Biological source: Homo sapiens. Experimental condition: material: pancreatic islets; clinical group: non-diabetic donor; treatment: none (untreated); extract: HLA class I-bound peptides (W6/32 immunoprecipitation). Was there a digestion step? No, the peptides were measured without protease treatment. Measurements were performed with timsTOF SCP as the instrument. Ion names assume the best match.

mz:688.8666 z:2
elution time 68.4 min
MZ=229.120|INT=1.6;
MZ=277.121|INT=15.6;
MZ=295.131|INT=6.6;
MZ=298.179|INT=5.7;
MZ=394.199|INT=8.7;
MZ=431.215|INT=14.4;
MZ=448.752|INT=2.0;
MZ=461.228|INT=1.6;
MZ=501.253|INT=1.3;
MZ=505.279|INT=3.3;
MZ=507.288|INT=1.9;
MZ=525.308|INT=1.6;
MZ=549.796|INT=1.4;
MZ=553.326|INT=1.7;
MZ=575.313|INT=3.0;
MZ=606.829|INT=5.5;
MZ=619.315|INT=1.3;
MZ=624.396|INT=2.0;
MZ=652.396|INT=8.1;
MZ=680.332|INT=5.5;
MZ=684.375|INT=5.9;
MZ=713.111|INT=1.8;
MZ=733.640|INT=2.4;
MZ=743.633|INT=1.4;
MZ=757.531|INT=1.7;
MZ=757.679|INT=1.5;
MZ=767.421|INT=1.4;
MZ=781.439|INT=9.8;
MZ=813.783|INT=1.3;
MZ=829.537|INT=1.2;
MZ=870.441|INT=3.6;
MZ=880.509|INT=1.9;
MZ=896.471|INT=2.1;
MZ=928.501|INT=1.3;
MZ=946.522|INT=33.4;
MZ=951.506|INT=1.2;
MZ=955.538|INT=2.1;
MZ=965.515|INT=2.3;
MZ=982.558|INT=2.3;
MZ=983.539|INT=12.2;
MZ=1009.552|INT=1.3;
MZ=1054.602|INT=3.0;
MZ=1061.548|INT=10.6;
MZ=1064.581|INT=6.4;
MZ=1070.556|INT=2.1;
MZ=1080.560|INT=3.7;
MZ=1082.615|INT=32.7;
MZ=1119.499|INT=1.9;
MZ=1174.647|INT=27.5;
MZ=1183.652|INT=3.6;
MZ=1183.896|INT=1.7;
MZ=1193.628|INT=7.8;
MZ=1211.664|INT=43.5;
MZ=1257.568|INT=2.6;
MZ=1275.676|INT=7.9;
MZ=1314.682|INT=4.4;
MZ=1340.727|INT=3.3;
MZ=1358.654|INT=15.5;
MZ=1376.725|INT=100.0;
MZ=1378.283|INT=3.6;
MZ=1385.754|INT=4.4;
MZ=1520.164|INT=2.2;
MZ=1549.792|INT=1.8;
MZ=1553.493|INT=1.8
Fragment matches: 229.120 = int(ID) | 277.121 = y2-H2O | 295.131 = y2 | 298.179 = b3-H2O | 394.199 = y3 | 431.215 = b4 | 507.288 = y4 | 553.326 = int(PRWL) | 652.396 = int(PRWLV) | 684.375 = b6 | 781.439 = int(PRWLVE) | 870.441 = b7 | 928.501 = y7-H2O | 946.522 = y7 | 955.538 = a8 | 965.515 = b8-H2O | 983.539 = b8 | 1054.602 = a9 | 1061.548 = y8 | 1064.581 = b9-H2O | 1082.615 = b9 | 1174.647 = y9 | 1183.652 = a10 | 1193.628 = b10-H2O | 1211.664 = b10 | 1275.676 = y10 | 1376.725 = p
Rank 1: TTIDPRWLVEF
Posterior probability: 99%
Mods: none
Matched intensity: 79%
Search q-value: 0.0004
Taxon: Homo sapiens
Observed mass: 1375.719 Da